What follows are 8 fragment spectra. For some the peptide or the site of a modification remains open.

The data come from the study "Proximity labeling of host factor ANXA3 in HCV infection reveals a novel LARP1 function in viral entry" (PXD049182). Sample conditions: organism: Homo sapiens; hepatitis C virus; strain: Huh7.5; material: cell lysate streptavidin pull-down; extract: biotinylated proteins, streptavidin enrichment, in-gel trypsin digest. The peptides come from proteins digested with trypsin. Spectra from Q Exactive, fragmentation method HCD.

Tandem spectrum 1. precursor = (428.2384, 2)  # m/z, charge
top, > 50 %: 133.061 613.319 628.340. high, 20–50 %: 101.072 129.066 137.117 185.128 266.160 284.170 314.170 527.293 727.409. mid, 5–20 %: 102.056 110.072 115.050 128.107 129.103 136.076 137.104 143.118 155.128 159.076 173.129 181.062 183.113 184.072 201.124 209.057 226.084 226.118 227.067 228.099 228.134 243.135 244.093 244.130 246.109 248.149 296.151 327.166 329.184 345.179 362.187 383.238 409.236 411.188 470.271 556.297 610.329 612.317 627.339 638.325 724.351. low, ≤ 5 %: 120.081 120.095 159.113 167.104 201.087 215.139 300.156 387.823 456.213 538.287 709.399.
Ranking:
  GAVTGSVEK(+8.01)	confident
Calculated mass: 854.4589 Da
Precursor mass error: +3.9 ppm
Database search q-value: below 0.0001
Protein: Perilipin-2 (PLIN2, Q99541)
Marked peaks: a2+ = 101.072 | imm(E) = 102.056 | b2+ = 129.066 | y1-H2O+ = 137.117 | y1+ = 155.128 | internal-GSV-H2O = 226.118 | internal-TGS-H2O = 228.099 | b3+ = 228.134 | internal-GSV = 244.130 | internal-TGS = 246.109 | y2-H2O+ = 266.160 | y2+ = 284.170 | b4+ = 329.184 | internal-VTGS = 345.179 | y3+ = 383.238 | y4+ = 470.271 | y5+ = 527.293 | y6-H2O+ = 610.329 | y6+ = 628.340 | y7-H2O+ = 709.399 | y7+ = 727.409

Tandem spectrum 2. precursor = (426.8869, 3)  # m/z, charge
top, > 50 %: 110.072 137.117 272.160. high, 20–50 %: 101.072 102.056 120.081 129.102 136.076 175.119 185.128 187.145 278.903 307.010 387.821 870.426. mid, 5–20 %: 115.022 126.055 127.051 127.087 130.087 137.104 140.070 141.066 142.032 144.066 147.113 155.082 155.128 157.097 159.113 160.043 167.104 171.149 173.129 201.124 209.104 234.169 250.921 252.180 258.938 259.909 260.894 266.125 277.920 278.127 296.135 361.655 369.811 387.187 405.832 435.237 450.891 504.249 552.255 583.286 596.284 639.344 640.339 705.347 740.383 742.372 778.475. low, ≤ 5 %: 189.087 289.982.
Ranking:
  ISAHQGAQVDSR(+10.01)	confident
Calculated mass: 1277.6352 Da
Precursor mass error: +2.9 ppm
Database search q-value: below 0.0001
Protein: Tight junction protein ZO-3 (TJP3, O95049)
Marked peaks: imm(Q) = 101.072 | imm(H) = 110.072 | a2+ = 173.129 | y1+ = 185.128 | b2+ = 201.124 | b3+ = 272.160 | internal-SAH-H2O = 278.127 | internal-SAH = 296.135 | y3+ = 387.187 | b10++ = 504.249 | y11++ = 583.286 | y7+ = 742.372 | y8+ = 870.426

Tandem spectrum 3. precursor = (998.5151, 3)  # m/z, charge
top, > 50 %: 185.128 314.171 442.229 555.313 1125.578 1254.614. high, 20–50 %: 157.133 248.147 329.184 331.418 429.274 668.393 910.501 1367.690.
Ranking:
  LASSEGFQK(+8.01)PSASLSQLESQNQLLQER(+10.01)	probable
Calculated mass: 2992.5221 Da
Precursor mass error: +0.5 ppm
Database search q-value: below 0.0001
Protein: Cingulin (CGN, Q9P2M7)
Marked peaks: a2+ = 157.133 | b2+ = 185.128 | y2+ = 314.171 | internal-LSQ = 329.184 | y3+ = 442.229 | y4+ = 555.313 | y5+ = 668.393 | y7+ = 910.501 | y9+ = 1125.578 | y10+ = 1254.614 | y11+ = 1367.690

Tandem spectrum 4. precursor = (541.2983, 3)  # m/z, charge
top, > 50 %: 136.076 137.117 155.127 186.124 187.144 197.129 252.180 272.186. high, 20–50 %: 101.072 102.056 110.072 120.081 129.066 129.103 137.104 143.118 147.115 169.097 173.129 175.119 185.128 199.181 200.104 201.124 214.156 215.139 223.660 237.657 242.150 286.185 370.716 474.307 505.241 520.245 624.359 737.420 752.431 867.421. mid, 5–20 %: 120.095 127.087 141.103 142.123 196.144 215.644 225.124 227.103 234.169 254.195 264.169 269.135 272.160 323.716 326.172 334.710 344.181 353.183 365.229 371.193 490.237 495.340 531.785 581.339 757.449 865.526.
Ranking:
  LPR(+10.01)PPPPEM(+15.99)PESLK(+8.01)	possible
Marked peaks: imm(E) = 102.056 | y1-H2O+ = 137.117 | y1+ = 155.127 | b4++ = 237.657 | b5++ = 286.185 | b6++ = 334.710 | b4+ = 474.307 | y5+ = 581.339

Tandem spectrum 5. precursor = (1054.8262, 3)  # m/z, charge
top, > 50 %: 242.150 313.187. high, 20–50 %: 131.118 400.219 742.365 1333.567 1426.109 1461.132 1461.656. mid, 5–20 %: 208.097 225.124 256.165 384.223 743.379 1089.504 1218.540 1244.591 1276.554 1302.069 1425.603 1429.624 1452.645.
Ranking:
  LQAALDDEEAGGR(+10.01)PAM(+15.99)EPGNGSLDLGGDSAGR(+10.01)	probable
  LQAALDDEEAGGR(+10.01)PAMEP(+15.99)GNGSLDLGGDSAGR(+10.01)	unlikely
Calculated mass: 3161.4434 Da
Precursor mass error: +4.2 ppm
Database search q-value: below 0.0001
Protein: Heterogeneous nuclear ribonucleoprotein U (HNRNPU, Q00839)
Marked peaks for the leading candidate: b2-NH3+ = 225.124 | b2+ = 242.150 | internal-AAL = 256.165 | b3+ = 313.187 | b4+ = 384.223 | y4+ = 400.219 | y8+ = 742.365 | y23++ = 1089.504 | y25++ = 1218.540 | y27++ = 1333.567 | b30-NH3++ = 1452.645 | b30++ = 1461.132

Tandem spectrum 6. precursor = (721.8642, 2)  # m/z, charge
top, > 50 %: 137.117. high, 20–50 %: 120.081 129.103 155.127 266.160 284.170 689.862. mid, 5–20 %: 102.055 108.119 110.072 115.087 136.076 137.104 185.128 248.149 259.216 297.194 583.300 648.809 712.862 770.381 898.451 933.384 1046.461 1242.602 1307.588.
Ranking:
  K(+8.01)SFNDDAM(+15.99)LIEK(+8.01)	probable
Calculated mass: 1441.7094 Da
Precursor mass error: +3.1 ppm
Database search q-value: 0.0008
Protein: Methylcrotonoyl-CoA carboxylase subunit alpha, mitochondrial (MCCC1, Q96RQ3)
Marked peaks: imm(E) = 102.055 | imm(F) = 120.081 | y1-H2O+ = 137.117 | y1+ = 155.127 | y2-H2O+ = 266.160 | y2+ = 284.170 | p-CH4SO++ = 689.862 | p-H2O++ = 712.862 | b8+ = 933.384 | b9+ = 1046.461 | y11-CH4SO+ = 1242.602

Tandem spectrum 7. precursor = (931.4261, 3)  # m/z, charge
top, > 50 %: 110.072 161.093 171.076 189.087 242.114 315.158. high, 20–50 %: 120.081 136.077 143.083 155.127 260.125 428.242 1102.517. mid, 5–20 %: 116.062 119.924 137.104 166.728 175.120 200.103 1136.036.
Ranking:
  TSAAQAIHPGC(+57.02)GFLSENM(+15.99)EFAELC(+57.02)K(+8.01)	possible
Marked peaks: imm(H) = 110.072 | imm(F) = 120.081 | internal-AA = 143.083 | y1+ = 155.127 | a2+ = 161.093 | b2-H2O+ = 171.076 | b2+ = 189.087 | internal-AQ = 200.103 | b3-H2O+ = 242.114 | b3+ = 260.125 | y2+ = 315.158 | y3+ = 428.242

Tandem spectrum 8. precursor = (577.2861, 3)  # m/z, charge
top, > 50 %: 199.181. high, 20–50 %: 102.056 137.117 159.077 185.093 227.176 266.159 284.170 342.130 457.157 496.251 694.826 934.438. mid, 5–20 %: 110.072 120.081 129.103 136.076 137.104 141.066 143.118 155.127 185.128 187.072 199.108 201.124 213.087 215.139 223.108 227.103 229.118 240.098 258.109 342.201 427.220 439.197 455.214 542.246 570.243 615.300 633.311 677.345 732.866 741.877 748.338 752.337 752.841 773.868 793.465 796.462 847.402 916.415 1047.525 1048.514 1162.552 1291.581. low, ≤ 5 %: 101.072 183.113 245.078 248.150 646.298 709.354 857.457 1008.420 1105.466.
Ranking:
  LLDPEDISVDHPDEK(+8.01)	confident
Calculated mass: 1728.8298 Da
Precursor mass error: +3.9 ppm
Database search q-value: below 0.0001
Protein: Spectrin beta chain, non-erythrocytic 1 (SPTBN1, Q01082)
Marked peaks: imm(E) = 102.056 | imm(H) = 110.072 | y1-H2O+ = 137.117 | y1+ = 155.127 | internal-IS-H2O = 183.113 | internal-DP-CO = 185.093 | internal-PE-CO = 199.108 | a2+ = 199.181 | internal-IS = 201.124 | internal-DP = 213.087 | internal-PE = 227.103 | b2+ = 227.176 | internal-LD = 229.118 | internal-ED = 245.078 | y2-H2O+ = 266.159 | y2+ = 284.170 | internal-DPE = 342.130 | b3+ = 342.201 | internal-SVDH = 439.197 | internal-LDPE = 455.214 | internal-DPED = 457.157 | y4+ = 496.251 | internal-PEDIS = 542.246 | y5-H2O+ = 615.300 | y5+ = 633.311 | y11++ = 646.298 | y12++ = 694.826 | y6+ = 748.338 | y13++ = 752.337 | y13++ isotope = 752.841 | y7+ = 847.402 | y8-H2O+ = 916.415 | y8+ = 934.438 | y9+ = 1047.525 | y10+ = 1162.552 | y11+ = 1291.581